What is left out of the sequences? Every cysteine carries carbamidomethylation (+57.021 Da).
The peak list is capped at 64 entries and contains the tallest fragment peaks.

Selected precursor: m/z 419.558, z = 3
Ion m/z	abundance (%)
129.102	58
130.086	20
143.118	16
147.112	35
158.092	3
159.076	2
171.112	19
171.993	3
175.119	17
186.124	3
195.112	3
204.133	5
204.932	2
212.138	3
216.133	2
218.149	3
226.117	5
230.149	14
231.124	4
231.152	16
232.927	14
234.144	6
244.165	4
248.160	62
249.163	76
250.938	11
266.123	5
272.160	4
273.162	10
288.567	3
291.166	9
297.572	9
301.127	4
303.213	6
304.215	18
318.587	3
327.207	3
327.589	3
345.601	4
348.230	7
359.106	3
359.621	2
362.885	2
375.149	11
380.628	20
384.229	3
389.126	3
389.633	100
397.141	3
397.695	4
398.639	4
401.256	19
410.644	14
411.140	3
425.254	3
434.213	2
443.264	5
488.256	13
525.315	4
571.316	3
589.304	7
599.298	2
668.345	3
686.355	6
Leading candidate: KKGEQPTGQQR (firm)
Mods: none | Chemical formula: C51H89N19O18 | Calculated mass: 1255.6633 Da | Share of listed intensity explained: 16% | Bonds covered: 6 of 10 | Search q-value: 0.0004 | Protein match: Papillary Renal Cell carcinoma (Translocation-associated) (Prcc, Q9EQC8) | Taxon: Mus musculus
Peaks accounted for: b2++ (129.102), y1-NH3+ (158.092), y1+ (175.119), b4-H2O+ (425.254), b4+ (443.264), y4+ (488.256), b5+ (571.316), y5+ (589.304), y6-H2O+ (668.345), y6+ (686.355)

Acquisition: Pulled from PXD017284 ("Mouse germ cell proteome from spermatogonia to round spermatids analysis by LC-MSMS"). The sample comes from Mus musculus. Sample conditions: material: male germ cells; fraction: fraction 1. Peptides were generated by digestion with trypsin. Spectra were acquired by HCD fragmentation; the instrument was Q Exactive HF.